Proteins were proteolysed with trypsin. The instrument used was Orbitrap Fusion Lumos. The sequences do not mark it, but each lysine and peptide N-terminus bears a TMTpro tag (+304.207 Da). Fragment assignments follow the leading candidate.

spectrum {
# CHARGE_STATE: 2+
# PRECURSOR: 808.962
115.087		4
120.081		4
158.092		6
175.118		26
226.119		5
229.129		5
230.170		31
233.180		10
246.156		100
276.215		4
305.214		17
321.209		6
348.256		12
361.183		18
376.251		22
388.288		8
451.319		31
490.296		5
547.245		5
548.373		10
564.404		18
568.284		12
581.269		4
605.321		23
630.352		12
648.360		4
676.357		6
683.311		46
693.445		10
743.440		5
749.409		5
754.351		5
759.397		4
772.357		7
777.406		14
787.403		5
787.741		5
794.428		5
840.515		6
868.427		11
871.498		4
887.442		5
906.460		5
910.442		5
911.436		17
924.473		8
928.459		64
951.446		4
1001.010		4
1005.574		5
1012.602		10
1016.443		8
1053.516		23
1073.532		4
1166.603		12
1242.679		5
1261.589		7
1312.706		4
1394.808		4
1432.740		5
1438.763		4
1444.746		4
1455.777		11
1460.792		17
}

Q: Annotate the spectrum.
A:
451.319: y1
564.404: y2
693.445: y3
840.515: y4
1012.602: y6
376.251: b1
490.296: b2
605.321: b3
676.357: b4
777.406: b5
924.473: b6
1053.516: b7
1166.603: b8
759.397: b5-H2O
906.460: b6-H2O
348.256: a1
648.360: a4
749.409: a5
120.081: F immonium
305.214: intact tag

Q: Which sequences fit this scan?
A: ANDATFEIK
Match confidence: 0.99
Lower-ranked matches: none in contention

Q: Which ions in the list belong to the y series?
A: y1, y2, y3, y4 and y6.

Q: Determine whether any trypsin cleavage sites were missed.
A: Zero.